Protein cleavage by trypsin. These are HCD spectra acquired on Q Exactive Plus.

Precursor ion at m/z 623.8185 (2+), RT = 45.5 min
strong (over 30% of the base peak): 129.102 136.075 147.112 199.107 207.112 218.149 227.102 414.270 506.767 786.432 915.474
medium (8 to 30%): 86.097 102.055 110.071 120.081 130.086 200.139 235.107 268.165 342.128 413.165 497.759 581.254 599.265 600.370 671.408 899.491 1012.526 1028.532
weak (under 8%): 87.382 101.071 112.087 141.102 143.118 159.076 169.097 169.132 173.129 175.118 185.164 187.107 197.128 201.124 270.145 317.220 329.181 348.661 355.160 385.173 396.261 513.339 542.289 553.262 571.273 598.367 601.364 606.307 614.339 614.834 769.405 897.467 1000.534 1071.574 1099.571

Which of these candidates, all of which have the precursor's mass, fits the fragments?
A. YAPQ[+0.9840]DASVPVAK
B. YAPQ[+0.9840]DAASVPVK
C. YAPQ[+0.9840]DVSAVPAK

Answer: A (YAPQ[+0.9840]DASVPVAK). Matched b and y ions per candidate: 13 for A, 9 for B and 10 for C.

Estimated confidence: 99%
Peaks accounted for: 414.270: y4; 786.432: y8; 506.767: y10 2+; 199.107: int(PQ[+0.9840]-CO); 227.102: int(PQ[+0.9840]); 136.075: imm(Y); 129.102: y1-H2O; 218.149: y2; 207.112: a2; 147.112: y1; 915.474: y9; 671.408: y7; 130.086: y1-NH3; 413.165: int(APQ[+0.9840]D); 342.128: int(PQ[+0.9840]D); 600.370: y6; 235.107: b2; 1012.526: y10; 599.265: int(PQ[+0.9840]DASV); 268.165: int(PVA); 200.139: y2-H2O; 497.759: y10-H2O 2+; 197.128: int(VP); 201.124: y2-NH3; 159.076: int(AS); 897.467: y9-H2O; 141.102: int(AP-CO); 169.132: int(VP-CO); 513.339: y5; 187.107: int(SV); 542.289: y11 2+; 169.097: int(AP); 769.405: y8-NH3; 317.220: y3; 396.261: y4-H2O